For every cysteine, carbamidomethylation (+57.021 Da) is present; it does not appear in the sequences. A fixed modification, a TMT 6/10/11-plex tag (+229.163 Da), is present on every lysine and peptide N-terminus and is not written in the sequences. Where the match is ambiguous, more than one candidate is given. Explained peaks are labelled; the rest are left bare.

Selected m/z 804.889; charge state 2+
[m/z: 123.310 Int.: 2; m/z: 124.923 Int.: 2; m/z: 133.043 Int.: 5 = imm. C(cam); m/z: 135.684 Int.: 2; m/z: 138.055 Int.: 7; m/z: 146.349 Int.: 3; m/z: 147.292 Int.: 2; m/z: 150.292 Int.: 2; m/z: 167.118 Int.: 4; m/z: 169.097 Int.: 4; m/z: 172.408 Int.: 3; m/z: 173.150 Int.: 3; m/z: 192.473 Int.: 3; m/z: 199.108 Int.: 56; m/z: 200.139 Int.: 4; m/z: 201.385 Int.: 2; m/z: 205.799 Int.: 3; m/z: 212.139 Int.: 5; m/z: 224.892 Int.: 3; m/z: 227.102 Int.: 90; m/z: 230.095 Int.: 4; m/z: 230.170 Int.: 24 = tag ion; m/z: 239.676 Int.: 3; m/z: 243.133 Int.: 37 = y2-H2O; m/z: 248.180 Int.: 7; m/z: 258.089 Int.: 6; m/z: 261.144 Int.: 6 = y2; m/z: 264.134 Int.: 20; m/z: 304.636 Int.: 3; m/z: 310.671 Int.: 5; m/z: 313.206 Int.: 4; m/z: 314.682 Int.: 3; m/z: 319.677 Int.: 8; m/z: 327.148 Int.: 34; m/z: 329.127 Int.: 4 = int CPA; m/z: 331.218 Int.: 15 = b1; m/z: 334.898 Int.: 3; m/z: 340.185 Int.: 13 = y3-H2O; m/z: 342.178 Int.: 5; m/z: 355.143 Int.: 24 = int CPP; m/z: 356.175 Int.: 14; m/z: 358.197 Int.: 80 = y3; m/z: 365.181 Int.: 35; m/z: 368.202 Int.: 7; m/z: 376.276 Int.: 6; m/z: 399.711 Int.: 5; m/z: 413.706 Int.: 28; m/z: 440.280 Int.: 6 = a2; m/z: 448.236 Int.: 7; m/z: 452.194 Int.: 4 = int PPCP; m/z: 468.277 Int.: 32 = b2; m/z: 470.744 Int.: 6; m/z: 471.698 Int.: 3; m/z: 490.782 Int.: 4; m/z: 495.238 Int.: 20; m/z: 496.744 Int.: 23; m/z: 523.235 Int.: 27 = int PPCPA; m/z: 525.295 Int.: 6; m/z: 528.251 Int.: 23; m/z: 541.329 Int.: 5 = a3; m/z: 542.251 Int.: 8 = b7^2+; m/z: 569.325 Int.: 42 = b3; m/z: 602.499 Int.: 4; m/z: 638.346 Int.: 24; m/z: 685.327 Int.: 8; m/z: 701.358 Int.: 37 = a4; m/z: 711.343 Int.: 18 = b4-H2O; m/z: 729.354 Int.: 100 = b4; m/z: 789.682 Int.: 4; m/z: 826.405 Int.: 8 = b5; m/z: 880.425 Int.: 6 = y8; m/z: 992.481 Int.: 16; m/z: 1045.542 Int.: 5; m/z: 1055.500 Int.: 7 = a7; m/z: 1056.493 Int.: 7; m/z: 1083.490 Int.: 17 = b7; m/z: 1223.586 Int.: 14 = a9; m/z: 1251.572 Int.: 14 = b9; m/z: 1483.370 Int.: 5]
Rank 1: THTCPPCPAPEL
ID confidence: 0.99
Formula: C66[13C]4H110N17[15N]O21S2
Calculated mass: 1607.7639 Da
Matched intensity: 49%
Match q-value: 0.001
Observed mass: 1607.763 Da
Termini: one end was not made by the enzyme

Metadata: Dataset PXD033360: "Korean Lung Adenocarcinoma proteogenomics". The biological material was derived from Homo sapiens. Sample details: material: lung tissue; clinical group: never-smoker lung adenocarcinoma without EGFR or ALK alteration; extract: tryptic peptides, high-pH reversed-phase fraction, global proteome; fraction: 20. The peptides come from proteins digested with trypsin. Spectra were recorded on Q Exactive using HCD fragmentation.